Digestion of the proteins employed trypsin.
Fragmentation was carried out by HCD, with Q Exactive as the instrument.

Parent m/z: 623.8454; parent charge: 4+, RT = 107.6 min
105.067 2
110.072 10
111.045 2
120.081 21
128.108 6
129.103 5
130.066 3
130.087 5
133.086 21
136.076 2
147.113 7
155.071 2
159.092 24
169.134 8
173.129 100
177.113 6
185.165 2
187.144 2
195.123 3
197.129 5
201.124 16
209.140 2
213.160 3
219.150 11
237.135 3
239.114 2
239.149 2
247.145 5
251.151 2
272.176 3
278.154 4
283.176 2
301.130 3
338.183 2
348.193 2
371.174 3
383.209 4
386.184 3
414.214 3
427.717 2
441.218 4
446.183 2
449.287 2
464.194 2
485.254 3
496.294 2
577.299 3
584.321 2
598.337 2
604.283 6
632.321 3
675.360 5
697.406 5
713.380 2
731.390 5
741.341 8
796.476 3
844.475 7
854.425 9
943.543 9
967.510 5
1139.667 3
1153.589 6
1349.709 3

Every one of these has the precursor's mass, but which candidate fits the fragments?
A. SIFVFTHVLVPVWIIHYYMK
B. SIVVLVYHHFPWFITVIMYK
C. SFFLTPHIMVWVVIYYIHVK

A (SIFVFTHVLVPVWIIHYYMK). b and y ions that find a matching peak: 15 for A, 4 for B and 1 for C.

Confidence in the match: 99%
Annotation:
ion	m/z
imm(H)	110.07
imm(F)	120.08
y1-H2O	129.10
y1-NH3	130.09
imm(Y)	136.08
y1	147.11
imm(W)	159.09
int VP-CO	169.13
a2	173.13
int VL-CO	185.17
int VP	197.13
b2	201.12
int HV-CO	209.14
int VL	213.16
int FV-CO	219.15
int HV	237.14
int TH	239.11
int FV	247.15
int IH	251.15
y2	278.15
int HY	301.13
int THV	338.18
b3	348.19
y5(2+)	371.17
int PVW	383.21
int FTH	386.18
int IHY	414.21
y6(2+)	427.72
y3	441.22
int HVLV	449.29
int HYY	464.19
int VFTH	485.25
int PVWI	496.29
y8(2+)	577.30
y4	604.28
y10(2+)	675.36
y5	741.34
y6	854.43
y7	967.51
y8	1153.59
y10	1349.71